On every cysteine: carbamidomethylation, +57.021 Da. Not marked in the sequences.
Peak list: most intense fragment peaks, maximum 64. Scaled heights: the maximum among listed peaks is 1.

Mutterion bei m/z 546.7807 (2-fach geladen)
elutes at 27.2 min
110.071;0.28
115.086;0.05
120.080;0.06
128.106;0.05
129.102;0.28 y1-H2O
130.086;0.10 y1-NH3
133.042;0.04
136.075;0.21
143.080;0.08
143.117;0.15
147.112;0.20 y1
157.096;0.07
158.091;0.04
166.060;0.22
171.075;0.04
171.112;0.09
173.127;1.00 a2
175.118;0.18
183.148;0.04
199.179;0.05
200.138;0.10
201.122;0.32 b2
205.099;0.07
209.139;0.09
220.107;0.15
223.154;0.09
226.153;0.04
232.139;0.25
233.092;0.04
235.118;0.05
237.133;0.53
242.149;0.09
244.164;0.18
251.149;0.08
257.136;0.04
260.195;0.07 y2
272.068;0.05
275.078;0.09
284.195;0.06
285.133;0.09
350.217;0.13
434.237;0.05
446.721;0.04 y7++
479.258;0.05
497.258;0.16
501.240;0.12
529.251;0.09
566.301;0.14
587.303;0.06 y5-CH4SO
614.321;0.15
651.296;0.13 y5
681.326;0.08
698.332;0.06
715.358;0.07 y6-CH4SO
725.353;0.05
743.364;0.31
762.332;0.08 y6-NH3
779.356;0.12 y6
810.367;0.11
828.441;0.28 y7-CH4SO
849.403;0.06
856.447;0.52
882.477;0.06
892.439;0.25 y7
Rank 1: TVLQM[Oxidation]DELK (confidence 99%)
Modified residues: oxidation on M5; Mass error: -5.9 ppm; Matched intensity: 34%; Backbone bonds with an ion: 5 of 8; Source protein: Exosome RNA helicase MTR4 (MTREX, P42285); Taxon: Homo sapiens; Neutral mass: 1091.547 Da; Residues whose order the peaks leave open: T1-V2, M5-E7
Further peaks fit a co-eluting peptide: VHIEIGPDGR (2+), giving y1 175.118, y2 232.139, b2 237.133, b3 350.217, b4 479.258, y5 501.240, y6 614.321, y7 743.364, y8 856.447

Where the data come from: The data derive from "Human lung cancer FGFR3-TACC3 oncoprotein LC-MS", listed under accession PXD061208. Biological source: Homo sapiens. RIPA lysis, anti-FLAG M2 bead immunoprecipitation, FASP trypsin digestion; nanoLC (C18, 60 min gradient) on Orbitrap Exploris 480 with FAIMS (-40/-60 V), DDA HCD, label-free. Sample conditions: strain: A549; material: cell lysate immunoprecipitate; extract: anti-FLAG immunoprecipitation. The protein sample was treated with trypsin for digestion. For these measurements the instrument was Orbitrap Exploris 480 and fragmentation was done by HCD.